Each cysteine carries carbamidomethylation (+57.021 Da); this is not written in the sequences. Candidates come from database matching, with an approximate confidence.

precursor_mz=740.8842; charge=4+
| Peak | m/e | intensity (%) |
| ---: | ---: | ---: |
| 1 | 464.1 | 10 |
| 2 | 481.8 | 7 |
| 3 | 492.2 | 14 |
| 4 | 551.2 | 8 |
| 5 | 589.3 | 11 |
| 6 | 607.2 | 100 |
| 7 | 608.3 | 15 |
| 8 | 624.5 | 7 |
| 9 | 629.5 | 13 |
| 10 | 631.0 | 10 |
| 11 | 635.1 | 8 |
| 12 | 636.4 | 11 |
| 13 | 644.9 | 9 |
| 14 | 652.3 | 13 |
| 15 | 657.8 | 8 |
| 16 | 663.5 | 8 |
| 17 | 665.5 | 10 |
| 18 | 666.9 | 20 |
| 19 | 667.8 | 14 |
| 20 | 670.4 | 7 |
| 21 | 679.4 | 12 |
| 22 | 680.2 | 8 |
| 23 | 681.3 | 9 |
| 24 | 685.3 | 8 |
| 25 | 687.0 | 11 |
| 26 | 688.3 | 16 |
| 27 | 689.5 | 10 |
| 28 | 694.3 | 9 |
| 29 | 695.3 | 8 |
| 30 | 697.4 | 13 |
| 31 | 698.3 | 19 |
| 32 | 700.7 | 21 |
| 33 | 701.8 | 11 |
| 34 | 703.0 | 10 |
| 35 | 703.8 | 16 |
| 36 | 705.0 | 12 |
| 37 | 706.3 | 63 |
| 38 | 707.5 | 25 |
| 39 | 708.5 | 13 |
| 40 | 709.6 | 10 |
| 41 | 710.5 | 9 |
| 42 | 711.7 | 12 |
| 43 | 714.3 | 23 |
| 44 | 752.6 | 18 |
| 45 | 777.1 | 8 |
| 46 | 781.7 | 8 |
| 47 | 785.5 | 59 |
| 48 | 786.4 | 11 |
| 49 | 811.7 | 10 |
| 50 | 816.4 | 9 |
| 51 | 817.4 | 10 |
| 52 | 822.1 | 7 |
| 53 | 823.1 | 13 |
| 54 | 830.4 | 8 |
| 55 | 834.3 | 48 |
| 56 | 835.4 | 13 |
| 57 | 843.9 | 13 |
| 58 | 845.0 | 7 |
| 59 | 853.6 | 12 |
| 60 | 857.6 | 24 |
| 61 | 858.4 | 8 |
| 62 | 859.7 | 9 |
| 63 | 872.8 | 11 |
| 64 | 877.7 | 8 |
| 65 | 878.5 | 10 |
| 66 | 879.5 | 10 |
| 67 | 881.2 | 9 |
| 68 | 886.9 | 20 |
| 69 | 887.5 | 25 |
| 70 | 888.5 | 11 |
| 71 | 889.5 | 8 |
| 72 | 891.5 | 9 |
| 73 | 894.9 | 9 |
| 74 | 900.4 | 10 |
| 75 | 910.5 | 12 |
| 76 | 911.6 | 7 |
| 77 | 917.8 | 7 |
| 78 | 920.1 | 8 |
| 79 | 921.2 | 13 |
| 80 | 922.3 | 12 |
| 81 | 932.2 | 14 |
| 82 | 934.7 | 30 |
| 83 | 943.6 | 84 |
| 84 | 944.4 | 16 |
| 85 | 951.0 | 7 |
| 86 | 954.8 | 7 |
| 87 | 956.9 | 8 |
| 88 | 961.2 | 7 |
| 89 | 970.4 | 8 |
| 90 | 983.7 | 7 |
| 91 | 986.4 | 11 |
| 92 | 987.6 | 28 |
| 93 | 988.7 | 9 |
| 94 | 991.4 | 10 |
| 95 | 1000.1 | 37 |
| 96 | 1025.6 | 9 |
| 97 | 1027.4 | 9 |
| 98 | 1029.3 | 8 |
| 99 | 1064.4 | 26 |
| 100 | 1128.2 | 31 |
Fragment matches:
492.2 → y4
607.2 → y5 +D
706.3 → y6 +V
834.3 → y7 +Q
481.8 → y8^2+ +Q
752.6 → y12^2+
886.9 → b14^2+
943.6 → b15^2+ +L
1000.1 → b16^2+ +L
1128.2 → b18^2+ +QQ
970.4 → b8-NH3
816.4 → y13^2+ or y7-H2O
987.6 → b8 or y16^2+
608.3 → y5 isotope
707.5 → y6 isotope
835.4 → y7 isotope
ID: FLEQQNQVLQTKWELLQQVDTS[Formyl]TR
Confidence: less likely
Also possible: FLEQQNQVLQTKWELLQQVDT[Formyl]STR, less likely; FLEQQNQVLQTKWELLQQVDTST[Formyl]R, less likely
Measured neutral mass: 2959.508 Da

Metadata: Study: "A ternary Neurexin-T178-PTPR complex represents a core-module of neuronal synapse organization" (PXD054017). Species in the dataset: Mus musculus and Rattus norvegicus. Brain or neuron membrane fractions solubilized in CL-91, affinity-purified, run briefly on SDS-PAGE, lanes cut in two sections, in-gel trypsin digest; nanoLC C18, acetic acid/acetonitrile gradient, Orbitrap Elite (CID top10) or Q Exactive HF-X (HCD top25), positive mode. Experimental condition: material: brain membrane fraction; treatment: affinity purification with anti-XKR6; method: Orbitrap Elite, CID top10. Proteins were subjected to digestion with trypsin. MS2 resolution: low (0.5 m/z tolerance).